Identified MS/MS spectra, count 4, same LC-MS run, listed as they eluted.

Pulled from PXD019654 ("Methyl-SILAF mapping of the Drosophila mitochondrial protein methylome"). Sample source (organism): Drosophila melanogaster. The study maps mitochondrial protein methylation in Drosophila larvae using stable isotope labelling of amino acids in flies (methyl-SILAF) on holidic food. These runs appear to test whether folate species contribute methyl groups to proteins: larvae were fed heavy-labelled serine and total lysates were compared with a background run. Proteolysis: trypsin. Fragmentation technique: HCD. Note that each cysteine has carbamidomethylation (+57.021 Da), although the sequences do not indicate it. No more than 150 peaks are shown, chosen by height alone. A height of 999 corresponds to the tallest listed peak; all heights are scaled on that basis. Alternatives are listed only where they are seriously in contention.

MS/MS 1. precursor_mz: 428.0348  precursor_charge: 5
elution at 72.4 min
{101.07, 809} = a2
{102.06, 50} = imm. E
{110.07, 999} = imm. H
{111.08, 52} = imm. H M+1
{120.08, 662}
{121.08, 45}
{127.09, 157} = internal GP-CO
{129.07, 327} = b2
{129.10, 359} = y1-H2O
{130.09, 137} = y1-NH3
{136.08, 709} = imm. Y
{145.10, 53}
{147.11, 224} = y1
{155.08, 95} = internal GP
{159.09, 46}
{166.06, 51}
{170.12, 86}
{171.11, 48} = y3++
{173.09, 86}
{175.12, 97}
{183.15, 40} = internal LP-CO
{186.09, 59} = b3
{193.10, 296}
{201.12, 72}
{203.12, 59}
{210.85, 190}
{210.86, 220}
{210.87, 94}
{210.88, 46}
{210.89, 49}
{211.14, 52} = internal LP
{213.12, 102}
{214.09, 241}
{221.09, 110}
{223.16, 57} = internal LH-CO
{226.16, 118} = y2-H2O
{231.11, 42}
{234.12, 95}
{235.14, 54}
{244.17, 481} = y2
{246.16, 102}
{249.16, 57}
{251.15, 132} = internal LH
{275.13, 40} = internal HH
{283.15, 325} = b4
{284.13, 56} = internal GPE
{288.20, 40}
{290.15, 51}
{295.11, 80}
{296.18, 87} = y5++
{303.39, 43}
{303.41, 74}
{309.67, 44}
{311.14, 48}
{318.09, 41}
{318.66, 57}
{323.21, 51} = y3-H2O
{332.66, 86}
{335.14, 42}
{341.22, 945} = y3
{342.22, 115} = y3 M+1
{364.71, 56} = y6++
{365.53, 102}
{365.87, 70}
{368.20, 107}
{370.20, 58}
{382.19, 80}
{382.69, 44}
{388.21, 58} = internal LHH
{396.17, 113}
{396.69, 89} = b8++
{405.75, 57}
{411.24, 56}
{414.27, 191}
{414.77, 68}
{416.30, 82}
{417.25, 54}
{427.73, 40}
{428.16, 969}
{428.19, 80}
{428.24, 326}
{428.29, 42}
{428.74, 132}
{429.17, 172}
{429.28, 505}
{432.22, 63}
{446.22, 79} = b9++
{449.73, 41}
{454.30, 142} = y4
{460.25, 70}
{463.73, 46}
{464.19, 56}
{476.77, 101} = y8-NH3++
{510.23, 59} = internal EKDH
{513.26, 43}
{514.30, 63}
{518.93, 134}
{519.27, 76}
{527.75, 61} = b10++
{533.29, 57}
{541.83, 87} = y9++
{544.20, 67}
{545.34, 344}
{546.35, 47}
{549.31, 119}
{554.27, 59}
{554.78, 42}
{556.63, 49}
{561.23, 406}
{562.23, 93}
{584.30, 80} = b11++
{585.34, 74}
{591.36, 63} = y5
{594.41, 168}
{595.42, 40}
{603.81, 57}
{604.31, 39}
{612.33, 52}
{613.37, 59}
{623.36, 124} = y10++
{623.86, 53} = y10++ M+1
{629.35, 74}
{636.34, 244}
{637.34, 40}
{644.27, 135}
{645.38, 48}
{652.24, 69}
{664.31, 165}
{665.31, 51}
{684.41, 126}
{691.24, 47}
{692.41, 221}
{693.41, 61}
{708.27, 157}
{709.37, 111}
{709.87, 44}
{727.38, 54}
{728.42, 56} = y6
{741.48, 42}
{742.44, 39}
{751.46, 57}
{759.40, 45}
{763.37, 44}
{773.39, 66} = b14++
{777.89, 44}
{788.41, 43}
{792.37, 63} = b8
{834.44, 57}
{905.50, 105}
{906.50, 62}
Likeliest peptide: GAGPEKDHVYLQLHHLPPK
Certainty: 99%
Other candidates: none close
Calculated mass: 2135.1276 Da; Error: +4.7 ppm; Bond coverage: 13 of 18; Neutral mass: 2135.138 Da; Stretches of unproven order: G1-A2, E5-H8, Q12-L13

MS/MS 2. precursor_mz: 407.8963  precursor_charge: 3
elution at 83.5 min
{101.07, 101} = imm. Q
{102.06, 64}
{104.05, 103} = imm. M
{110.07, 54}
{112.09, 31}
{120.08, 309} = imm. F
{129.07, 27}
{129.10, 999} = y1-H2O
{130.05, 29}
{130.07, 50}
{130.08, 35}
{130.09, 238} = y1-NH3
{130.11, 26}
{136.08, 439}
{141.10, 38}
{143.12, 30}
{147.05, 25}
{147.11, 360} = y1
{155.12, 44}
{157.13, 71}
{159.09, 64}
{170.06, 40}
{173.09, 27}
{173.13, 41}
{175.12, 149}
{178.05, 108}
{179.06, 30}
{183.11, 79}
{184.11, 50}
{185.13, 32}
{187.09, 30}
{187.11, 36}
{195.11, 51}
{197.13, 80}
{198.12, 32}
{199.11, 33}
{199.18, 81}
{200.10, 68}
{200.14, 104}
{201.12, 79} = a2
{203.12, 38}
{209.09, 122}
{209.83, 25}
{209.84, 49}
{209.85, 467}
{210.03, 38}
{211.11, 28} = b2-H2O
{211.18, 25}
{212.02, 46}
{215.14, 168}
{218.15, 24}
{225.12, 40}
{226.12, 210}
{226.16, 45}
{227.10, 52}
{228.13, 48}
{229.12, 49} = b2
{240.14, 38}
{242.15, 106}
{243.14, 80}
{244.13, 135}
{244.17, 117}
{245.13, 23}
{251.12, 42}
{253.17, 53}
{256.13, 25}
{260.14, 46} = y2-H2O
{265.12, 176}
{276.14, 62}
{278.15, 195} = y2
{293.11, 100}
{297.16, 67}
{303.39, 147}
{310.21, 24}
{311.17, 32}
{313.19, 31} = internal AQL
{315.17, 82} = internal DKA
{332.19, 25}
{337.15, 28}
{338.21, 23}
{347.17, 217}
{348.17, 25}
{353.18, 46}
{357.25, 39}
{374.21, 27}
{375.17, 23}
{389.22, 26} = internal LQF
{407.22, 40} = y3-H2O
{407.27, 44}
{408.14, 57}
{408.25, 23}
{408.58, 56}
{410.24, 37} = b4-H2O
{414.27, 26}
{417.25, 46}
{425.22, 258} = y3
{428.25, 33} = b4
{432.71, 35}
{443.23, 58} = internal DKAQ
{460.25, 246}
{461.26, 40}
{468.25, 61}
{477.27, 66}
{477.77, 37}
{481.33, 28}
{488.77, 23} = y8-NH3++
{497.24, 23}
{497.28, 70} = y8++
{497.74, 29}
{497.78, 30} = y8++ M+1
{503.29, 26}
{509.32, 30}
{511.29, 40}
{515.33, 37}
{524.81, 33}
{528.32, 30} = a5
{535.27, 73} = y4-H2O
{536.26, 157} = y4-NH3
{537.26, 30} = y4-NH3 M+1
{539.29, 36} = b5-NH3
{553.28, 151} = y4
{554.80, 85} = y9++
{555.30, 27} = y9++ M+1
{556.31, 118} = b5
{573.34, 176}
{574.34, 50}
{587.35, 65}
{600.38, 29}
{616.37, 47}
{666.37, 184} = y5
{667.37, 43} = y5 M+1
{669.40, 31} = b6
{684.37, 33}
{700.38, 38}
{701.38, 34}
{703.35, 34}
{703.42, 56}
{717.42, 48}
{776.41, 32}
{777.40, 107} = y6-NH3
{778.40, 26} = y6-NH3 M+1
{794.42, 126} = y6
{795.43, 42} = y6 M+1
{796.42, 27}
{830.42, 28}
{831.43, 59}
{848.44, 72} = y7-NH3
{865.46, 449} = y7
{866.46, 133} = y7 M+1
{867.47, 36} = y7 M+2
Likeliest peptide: LDKAQLQFMK
Certainty: 99%
Other candidates: none close
Calculated mass: 1220.6587 Da; Error: +6.8 ppm; Bond coverage: 9 of 9; Neutral mass: 1220.667 Da; Stretches of unproven order: none

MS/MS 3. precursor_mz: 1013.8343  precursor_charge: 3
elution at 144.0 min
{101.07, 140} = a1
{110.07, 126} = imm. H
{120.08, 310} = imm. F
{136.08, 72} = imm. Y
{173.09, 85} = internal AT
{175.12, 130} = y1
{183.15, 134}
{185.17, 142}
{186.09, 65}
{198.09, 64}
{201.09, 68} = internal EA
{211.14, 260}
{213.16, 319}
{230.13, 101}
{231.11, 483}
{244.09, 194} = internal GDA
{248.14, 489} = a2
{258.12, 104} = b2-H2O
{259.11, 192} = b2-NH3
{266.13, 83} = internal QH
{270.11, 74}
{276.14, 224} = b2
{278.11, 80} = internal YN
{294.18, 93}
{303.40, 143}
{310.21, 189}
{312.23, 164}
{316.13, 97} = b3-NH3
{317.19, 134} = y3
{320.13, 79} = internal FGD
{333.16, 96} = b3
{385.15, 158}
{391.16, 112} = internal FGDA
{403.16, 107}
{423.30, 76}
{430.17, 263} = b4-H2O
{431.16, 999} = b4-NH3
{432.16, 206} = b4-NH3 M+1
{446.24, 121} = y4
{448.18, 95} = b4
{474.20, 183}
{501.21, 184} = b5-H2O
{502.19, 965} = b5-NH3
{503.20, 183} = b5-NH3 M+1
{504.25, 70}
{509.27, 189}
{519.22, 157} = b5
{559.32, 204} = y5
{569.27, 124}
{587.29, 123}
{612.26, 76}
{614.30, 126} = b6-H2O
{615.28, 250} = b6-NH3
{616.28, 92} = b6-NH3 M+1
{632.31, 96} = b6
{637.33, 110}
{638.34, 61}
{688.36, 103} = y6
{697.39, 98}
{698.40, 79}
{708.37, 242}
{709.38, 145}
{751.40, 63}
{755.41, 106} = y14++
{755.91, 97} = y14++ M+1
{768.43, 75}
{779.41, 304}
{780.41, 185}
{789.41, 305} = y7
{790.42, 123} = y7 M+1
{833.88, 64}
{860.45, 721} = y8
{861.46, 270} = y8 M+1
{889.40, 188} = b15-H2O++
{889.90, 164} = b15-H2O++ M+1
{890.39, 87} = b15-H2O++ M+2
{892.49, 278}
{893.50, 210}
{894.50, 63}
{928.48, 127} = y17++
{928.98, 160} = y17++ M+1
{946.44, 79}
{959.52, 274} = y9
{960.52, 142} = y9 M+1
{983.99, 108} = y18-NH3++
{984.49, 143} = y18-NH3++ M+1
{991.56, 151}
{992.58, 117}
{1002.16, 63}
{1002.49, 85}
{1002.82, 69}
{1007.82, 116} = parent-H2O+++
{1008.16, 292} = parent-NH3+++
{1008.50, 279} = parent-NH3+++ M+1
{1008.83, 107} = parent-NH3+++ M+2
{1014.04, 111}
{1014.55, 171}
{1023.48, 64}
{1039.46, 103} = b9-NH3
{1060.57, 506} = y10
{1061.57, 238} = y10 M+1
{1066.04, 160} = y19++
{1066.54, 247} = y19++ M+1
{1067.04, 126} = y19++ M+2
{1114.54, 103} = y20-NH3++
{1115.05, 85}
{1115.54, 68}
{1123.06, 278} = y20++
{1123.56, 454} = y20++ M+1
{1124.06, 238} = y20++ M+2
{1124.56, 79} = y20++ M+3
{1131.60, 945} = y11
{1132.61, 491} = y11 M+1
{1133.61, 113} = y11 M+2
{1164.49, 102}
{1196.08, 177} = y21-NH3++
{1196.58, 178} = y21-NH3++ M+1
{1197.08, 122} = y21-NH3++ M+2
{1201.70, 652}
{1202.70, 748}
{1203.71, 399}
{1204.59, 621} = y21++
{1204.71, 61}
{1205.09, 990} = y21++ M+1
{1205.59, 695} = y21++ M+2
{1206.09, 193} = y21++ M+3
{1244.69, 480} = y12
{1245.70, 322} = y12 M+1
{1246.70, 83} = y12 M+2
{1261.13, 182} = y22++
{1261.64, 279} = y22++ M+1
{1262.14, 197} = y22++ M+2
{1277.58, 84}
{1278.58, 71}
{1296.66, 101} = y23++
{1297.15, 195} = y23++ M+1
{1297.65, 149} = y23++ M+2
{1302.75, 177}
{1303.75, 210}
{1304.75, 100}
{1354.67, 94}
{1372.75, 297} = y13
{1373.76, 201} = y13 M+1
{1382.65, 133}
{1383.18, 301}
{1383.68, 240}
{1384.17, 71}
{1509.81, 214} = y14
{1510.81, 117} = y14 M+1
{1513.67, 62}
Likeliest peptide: QFGDAIYNFQSMQHQIATVATEIEAAR
Certainty: 99%
Other candidates: none close
Calculated mass: 3038.4556 Da; Error: +8.4 ppm; Bond coverage: 21 of 26; Neutral mass: 3038.481 Da; Stretches of unproven order: Q1-F2, F9-Q10, S11-Q13
Likely interfering peptide: VLVAENAAFNGFTAESLTPLVLAAQSQFK (3+, m/z 1012.88): 213.16 b2 | 294.18 y2 | 312.23 b3 | 509.27 y4 | 637.33 y5 | 697.39 b7 | 708.37 y6 | 768.43 b8 | 779.41 y7 | 892.49 y8 | 991.56 y9 | 1201.70 y11 | 1302.75 y12

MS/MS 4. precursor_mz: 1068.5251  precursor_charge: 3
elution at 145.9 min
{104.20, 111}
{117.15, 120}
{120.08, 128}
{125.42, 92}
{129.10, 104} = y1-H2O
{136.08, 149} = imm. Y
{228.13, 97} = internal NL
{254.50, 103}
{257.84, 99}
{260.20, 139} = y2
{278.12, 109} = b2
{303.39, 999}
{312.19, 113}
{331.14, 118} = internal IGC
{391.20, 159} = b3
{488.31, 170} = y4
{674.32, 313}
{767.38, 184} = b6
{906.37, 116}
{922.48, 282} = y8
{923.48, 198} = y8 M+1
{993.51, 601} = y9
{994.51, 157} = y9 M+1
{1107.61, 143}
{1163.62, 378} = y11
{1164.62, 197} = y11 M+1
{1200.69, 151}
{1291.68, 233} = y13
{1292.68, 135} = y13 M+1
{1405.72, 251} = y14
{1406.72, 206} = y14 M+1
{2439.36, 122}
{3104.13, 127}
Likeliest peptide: YNLNYVAMDGNIGCLVNGAGLAMATMDIIK picked at isotope +1
Certainty: 85%
Other candidates: none close
Calculated mass: 3201.5331 Da; Bond coverage: 10 of 29; Neutral mass: 3202.553 Da (M+1 peak); Stretches of unproven order: Y1-N2, N4-V6, A7-V16, G18-A19, G20-L21, M23-M26, D27-I28, I29-K30